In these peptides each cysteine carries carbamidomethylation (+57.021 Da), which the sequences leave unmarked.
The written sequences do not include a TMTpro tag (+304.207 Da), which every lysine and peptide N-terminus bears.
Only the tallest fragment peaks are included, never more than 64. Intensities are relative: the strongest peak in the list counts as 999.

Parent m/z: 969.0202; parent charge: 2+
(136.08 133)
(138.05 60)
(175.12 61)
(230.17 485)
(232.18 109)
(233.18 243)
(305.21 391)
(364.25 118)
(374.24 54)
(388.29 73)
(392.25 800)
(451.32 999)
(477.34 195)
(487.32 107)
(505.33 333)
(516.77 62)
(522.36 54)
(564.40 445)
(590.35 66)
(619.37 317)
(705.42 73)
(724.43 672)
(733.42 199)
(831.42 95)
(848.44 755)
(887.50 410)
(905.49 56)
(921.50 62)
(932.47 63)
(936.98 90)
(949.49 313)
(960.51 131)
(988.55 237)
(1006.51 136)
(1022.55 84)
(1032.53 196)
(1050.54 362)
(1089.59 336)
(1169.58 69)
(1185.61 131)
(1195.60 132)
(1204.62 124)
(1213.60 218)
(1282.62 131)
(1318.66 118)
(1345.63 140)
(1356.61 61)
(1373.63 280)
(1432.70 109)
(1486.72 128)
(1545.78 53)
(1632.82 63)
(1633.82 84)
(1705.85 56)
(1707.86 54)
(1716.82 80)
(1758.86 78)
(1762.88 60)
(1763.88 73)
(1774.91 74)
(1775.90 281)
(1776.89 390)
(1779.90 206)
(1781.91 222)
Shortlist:
* SINNDTTYCIK, confident
Monoisotopic mass: 1936.0221 Da
Bonds covered: 10 of 10
From protein: Endoribonuclease LACTB2 (LACTB2, Q53H82)
Protein positions: 92-102
Measured neutral mass: 1936.026 Da
Order not fixed by the main ion series: none
Ions assigned: 451.32 (y_1), 564.40 (y_2), 724.43 (y_3), 887.50 (y_4), 988.55 (y_5), 1089.59 (y_6), 1204.62 (y_7), 1318.66 (y_8), 1432.70 (y_9), 1545.78 (y_10), 392.25 (b_1), 505.33 (b_2), 619.37 (b_3), 733.42 (b_4), 848.44 (b_5), 949.49 (b_6), 1050.54 (b_7), 1213.60 (b_8), 1373.63 (b_9), 1486.72 (b_10), 487.32 (b_2-H2O), 831.42 (b_5-NH3), 1032.53 (b_7-H2O), 1195.60 (b_8-H2O), 1356.61 (b_9-NH3), 364.25 (a_1), 477.34 (a_2), 705.42 (a_4), 921.50 (a_6), 1022.55 (a_7), 1185.61 (a_8), 1345.63 (a_9), 960.51 (precursor-NH3^2), 136.08 (immonium Y), 305.21 (tag ion)

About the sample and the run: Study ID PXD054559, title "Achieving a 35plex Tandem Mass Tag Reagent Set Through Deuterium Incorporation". Organism: Homo sapiens. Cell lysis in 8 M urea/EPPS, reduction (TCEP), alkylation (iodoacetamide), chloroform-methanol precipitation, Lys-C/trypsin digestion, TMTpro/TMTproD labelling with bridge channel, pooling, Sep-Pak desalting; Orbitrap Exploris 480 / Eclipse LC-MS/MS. Protease for the digest: trypsin. Fragmentation technique: HCD.